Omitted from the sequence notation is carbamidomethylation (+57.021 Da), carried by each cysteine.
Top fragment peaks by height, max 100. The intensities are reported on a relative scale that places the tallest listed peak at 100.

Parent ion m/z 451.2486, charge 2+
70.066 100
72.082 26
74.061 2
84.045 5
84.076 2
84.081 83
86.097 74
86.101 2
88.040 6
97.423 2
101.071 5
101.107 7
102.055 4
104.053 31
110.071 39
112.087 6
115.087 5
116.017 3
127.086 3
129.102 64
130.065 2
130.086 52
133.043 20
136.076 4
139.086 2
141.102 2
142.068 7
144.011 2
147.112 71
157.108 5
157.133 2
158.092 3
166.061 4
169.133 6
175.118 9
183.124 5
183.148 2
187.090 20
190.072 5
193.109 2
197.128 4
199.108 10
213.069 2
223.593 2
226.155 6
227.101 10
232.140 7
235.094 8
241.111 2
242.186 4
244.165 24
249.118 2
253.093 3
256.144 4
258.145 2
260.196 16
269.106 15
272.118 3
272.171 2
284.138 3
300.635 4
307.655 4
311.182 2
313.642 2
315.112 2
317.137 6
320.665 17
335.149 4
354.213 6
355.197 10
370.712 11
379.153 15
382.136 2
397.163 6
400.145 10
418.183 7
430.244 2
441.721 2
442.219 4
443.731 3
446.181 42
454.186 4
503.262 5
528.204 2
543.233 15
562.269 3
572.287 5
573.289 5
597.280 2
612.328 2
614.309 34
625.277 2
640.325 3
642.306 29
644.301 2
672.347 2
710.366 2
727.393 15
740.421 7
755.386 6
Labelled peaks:
147.112: y1 +K
260.196: y2 +L
317.137: b2 +RC
446.181: b3 +E
543.233: b4 +P
272.118: b4++
642.306: b5 +V
755.386: b6 +L
129.102: y1-H2O
130.086: y1-NH3
242.186: y2-H2O
625.277: b5-NH3
418.183: a3
614.309: a5
727.393: a6
169.133: PV-CO internal
197.128: PV internal
199.108: EP-CO internal
227.101: EP internal
70.066: immonium P
72.082: immonium V
84.045: immonium E-H2O
84.081: immonium K-NH3
86.097: immonium L/I
101.107: immonium K
102.055: immonium E
112.087: immonium R-NH3
133.043: immonium C(cam)
Possible sequences:
- RCEPVLK (probable)
Calculated monoisotopic mass: 900.4851 Da
Precursor mass error: -2.7 ppm
Protein: Frizzled-4 (FZD4, Q9ULV1)
Taxon: Homo sapiens
Neutral mass: 900.483 Da
Order not shown by the fragments: R1-C2

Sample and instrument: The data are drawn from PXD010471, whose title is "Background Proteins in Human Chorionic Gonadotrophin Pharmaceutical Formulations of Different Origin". This one is from Homo sapiens. Enzyme used for proteolysis: trypsin. Which instrument and fragmentation? Q Exactive and HCD.